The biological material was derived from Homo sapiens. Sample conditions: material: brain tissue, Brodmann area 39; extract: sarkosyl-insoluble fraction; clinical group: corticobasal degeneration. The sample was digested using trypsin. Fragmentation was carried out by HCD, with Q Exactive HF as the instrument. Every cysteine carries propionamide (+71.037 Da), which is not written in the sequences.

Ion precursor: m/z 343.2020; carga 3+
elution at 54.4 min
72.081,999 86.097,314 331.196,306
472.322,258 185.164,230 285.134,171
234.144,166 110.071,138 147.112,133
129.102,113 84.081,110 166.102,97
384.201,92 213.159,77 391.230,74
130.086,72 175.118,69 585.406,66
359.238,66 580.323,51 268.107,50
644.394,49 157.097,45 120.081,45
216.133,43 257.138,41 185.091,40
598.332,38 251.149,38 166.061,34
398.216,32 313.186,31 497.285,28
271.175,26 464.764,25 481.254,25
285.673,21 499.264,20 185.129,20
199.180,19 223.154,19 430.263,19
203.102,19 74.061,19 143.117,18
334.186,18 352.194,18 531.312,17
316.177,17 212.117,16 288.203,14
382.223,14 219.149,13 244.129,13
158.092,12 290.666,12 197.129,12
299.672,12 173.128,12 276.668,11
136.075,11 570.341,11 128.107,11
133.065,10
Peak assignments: 147.11: y1 +K, 74.06: y1 2+, 234.14: y2 +S, 331.20: y3 +P, 166.10: y3 2+, 430.26: y4 +V, 531.31: y5 +T, 644.39: y6 +L, 391.23: y7 2+ +H, 464.76: y8 2+ +F, 384.20: b3 +VFH, 497.29: b4 +L, 598.33: b5 +T, 299.67: b5 2+, 129.10: y1-H2O, 130.09: y1-NH3, 216.13: y2-H2O, 313.19: y3-H2O, 157.10: y3-H2O 2+, 382.22: y7-H2O 2+, 580.32: b5-H2O, 290.67: b5-H2O 2+, 219.15: a2, 570.34: a5, 185.09: PS internal, 197.13: VP internal, 223.15: HL-CO internal, 251.15: HL internal, 257.14: FH-CO internal, 285.13: FH internal, 334.19: HLT-H2O internal, 352.19: HLT internal, 398.22: FHL internal, 499.26: FHLT internal, 72.08: imm V, 84.08: imm K-NH3, 86.10: imm L/I, 110.07: imm H, 120.08: imm F
Possible sequences:
#1 VFHLTVPSK, 0.99
Intensity explained: 76%; Cleavages seen: 8 of 8; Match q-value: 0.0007; Protein: Versican core protein (VCAN, P13611); Residues: 252-260; Taxon: Homo sapiens